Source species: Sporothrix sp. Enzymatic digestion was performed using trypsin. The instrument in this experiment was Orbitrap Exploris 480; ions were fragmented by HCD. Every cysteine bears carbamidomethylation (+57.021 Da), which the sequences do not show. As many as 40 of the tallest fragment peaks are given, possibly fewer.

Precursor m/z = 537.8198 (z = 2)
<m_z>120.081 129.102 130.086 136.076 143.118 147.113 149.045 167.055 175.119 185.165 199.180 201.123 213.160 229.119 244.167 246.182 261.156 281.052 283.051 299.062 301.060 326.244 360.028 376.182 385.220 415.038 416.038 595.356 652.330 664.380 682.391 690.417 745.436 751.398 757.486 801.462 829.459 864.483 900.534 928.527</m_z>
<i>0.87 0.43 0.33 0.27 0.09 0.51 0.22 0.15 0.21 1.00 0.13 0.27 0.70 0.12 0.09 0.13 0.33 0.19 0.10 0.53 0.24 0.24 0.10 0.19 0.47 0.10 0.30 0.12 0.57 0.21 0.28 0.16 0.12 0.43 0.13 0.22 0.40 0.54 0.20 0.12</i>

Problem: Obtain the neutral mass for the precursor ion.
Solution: The m/z less the proton mass (1.00728), all multiplied by 2, is 1073.625 Da.

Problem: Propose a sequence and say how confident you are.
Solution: RLDPLSFVK
Certainty: near certain

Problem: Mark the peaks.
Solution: 120.081 = imm F; 129.102 = y1-H2O; 130.086 = y1-NH3; 147.113 = y1; 246.182 = y2; 385.220 = b3; 595.356 = b5; 664.380 = b6-H2O; 682.391 = b6; 690.417 = y6; 801.462 = a7; 829.459 = b7; 900.534 = a8; 928.527 = b8

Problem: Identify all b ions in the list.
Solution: b3, b5, b6, b7 and b8.

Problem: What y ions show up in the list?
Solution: y1, y2 and y6.

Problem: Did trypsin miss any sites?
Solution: 1: after R1.